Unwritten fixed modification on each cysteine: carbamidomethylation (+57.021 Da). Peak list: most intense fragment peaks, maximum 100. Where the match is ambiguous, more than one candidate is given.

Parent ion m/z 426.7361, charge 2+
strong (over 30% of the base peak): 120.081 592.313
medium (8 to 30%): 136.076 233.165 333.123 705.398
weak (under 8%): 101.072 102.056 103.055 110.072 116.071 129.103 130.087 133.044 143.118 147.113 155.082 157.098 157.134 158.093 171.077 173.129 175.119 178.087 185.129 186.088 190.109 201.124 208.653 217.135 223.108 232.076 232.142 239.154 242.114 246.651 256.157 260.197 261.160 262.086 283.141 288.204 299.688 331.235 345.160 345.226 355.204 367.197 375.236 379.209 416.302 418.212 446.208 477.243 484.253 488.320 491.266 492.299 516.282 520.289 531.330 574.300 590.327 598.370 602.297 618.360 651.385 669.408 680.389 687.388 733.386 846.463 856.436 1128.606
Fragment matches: 147.113: y1+ +K, 260.197: y2+ +I, 331.235: y3+ +A, 491.266: y4+ +C, 592.313: y5+ +T, 705.398: y6+ +L, 261.160: b2+ +FL, 129.103: y1-H2O+, 130.087: y1-NH3+, 574.300: y5-H2O+, 687.388: y6-H2O+, 233.165: a2+, 157.134: int. AI-CO, 185.129: int. AI, 232.076: int. CA, 262.086: int. TC, 333.123: int. TCA, 345.160: int. CAI, 446.208: int. LTCA, 120.081: imm(F), 133.044: imm(C(cam))
Ranking:
- FLTCAIK (probable)
Elemental formula: C39H65N9O10S; Precursor error: +0.2 ppm; Explained intensity: 64%; Bond coverage: 6 of 6; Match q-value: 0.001; Measured neutral mass: 851.458 Da; Order not fixed by the main ion series: none

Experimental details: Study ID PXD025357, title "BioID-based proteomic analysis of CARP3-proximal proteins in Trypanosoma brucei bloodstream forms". Sample from Trypanosoma brucei. Recorded for this sample: material: cells; time: bloodstream form. The proteins underwent trypsin digestion. The measurements were made on Q Exactive. Charge deconvolution was applied to those fragments whose charge was readable.